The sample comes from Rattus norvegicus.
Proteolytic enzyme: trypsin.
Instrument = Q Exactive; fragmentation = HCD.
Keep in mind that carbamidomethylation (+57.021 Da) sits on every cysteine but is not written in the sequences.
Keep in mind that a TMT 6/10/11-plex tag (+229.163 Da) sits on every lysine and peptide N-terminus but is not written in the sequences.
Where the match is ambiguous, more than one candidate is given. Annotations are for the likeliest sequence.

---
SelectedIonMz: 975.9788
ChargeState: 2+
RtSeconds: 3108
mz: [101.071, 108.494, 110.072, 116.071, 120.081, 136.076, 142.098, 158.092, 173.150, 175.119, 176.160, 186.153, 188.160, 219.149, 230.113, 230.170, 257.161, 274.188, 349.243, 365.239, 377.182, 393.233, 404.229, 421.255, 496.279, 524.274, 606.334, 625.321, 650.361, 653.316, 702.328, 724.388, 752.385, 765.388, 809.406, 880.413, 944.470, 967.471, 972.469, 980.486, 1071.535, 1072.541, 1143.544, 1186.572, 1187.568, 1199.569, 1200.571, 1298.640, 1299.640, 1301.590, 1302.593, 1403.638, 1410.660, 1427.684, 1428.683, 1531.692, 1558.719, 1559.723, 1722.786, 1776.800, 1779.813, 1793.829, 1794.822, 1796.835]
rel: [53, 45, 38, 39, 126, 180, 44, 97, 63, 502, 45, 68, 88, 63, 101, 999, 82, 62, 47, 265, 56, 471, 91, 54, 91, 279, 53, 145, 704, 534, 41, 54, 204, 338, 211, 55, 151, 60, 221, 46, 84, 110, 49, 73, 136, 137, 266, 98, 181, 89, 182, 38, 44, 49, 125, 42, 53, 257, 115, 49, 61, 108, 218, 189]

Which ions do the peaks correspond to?
101.071: immonium Q | 120.081: immonium F | 136.076: immonium Y | 158.092: y1-NH3 | 175.119: y1 | 230.113: internal-TQ | 230.170: intact tag | 257.161: y2-NH3 | 274.188: y2 | 365.239: a1 | 377.182: internal-TQF | 393.233: b1 | 404.229: y3-NH3 | 421.255: y3 | 496.279: a2 | 524.274: b2 | 625.321: a3 | 650.361: y5 | 653.316: b3 | 724.388: a4 | 752.385: b4 | 765.388: y6 | 809.406: b5 | 880.413: y7 | 944.470: a6 | 967.471: precursor-NH3^2+ | 972.469: b6 | 1071.535: b7 | 1072.541: b7 M+1 | 1186.572: b8 | 1199.569: y10 | 1298.640: y11 | 1301.590: b9 | 1410.660: y12-NH3 | 1427.684: y12 | 1558.719: y13

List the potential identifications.
YMEVGYVDDTQFVR - confident, 99%

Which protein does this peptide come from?
RCG60999, isoform CRA_a (rCG_60999, A6JJH0), residues 44 to 57; it is shared, with other genes numbering 9.

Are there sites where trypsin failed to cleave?
No missed cleavages.